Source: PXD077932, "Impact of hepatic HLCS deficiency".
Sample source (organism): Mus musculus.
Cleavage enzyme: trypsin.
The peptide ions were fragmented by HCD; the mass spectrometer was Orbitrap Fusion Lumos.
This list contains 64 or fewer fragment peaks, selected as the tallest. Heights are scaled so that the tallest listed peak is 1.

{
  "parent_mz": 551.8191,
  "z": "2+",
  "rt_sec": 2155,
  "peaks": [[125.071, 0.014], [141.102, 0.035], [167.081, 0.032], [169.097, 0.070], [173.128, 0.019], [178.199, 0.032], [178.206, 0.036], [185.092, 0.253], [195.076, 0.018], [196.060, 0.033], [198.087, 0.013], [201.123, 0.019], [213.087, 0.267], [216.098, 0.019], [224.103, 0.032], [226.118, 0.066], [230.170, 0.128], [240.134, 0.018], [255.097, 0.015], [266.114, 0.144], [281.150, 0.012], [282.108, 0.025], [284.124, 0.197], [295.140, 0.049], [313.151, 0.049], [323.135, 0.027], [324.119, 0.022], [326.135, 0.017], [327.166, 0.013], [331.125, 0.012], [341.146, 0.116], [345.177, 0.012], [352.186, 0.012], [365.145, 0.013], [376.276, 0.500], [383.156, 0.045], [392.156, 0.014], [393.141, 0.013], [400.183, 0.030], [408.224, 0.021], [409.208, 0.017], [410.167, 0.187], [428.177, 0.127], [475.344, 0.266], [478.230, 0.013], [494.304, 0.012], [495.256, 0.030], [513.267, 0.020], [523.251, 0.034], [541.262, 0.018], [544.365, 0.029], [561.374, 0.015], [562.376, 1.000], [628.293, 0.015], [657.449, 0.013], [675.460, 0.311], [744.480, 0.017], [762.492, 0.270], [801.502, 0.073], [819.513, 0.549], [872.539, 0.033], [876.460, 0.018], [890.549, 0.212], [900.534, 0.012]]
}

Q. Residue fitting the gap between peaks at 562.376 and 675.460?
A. The gap is 113.084, which matches leucine or isoleucine (L/I), residue mass 113.084.

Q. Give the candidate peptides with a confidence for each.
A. DPAGSISVK[TMT6plex]
Est. probability: 0.99
Other candidates: nothing close

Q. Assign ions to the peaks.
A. 141.102 = int. PA-CO, 169.097 = int. PA, 173.128 = int. SI-CO, 185.092 = a2, 195.076 = b2-H2O, 198.087 = int. AGS-H2O, 201.123 = int. SI, 213.087 = b2, 216.098 = int. AGS, 226.118 = int. PAG, 230.170 = tag ion, 266.114 = b3-H2O, 284.124 = b3, 313.151 = a4, 323.135 = b4-H2O, 341.146 = b4, 345.177 = int. GSIS, 376.276 = y1, 400.183 = a5, 410.167 = b5-H2O, 428.177 = b5, 475.344 = y2, 494.304 = y8²⁺, 513.267 = a6, 523.251 = b6-H2O, 541.262 = b6, 544.365 = y3-H2O, 562.376 = y3, 628.293 = b7, 657.449 = y4-H2O, 675.460 = y4, 744.480 = y5-H2O, 762.492 = y5, 801.502 = y6-H2O, 819.513 = y6, 872.539 = y7-H2O, 890.549 = y7

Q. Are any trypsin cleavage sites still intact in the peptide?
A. No, none.

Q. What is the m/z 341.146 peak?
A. Ion b4 is the peak at m/z 341.146: the first 4 residues (DPAG), charge 1+.